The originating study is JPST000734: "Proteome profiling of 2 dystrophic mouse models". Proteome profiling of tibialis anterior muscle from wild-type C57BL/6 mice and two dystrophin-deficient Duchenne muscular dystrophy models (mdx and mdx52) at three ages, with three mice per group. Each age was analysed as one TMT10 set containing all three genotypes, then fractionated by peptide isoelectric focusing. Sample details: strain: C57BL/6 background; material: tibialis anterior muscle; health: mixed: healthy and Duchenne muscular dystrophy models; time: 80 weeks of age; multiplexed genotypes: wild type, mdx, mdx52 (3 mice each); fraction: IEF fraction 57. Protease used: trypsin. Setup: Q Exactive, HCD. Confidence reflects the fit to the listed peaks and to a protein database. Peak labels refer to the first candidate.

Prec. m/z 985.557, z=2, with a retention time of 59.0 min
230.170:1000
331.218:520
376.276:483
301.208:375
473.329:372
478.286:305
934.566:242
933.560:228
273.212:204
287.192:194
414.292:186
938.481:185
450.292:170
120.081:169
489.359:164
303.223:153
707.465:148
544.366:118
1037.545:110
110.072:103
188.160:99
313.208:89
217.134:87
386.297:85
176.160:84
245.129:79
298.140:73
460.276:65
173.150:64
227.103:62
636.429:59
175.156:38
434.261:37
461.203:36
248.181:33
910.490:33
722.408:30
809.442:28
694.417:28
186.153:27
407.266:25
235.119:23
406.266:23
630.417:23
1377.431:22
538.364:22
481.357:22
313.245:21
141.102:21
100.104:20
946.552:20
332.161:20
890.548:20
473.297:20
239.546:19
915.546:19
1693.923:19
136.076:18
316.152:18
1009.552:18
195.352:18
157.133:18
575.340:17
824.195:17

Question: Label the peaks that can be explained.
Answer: 376.276 (y1 +K[TMT6plex]); 489.359 (y2 +L); 636.429 (y3 +F); 707.465 (y4 +A); 933.560 (y6 +PE); 331.218 (b1 +[TMT6plex]-T); 478.286 (b2 +F); 575.340 (b3 +P); 722.408 (b4 +F); 809.442 (b5 +S); 938.481 (b6 +E); 1037.545 (b7 +V); 915.546 (y6-H2O); 460.276 (b2-H2O); 303.223 (a1); 450.292 (a2); 694.417 (a4); 910.490 (a6); 1009.552 (a7); 217.134 (internal FP-CO); 227.103 (internal PE); 245.129 (internal FP); 298.140 (internal PEA); 316.152 (internal SEV); 332.161 (internal PFS); 461.203 (internal PFSE); 120.081 (imm. F); 230.170 (intact tag); 934.566 (y6 M+1)

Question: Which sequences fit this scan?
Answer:
#1 [TMT6plex]-TFPFSEVPEAFLK[TMT6plex] [almost certain, 99%]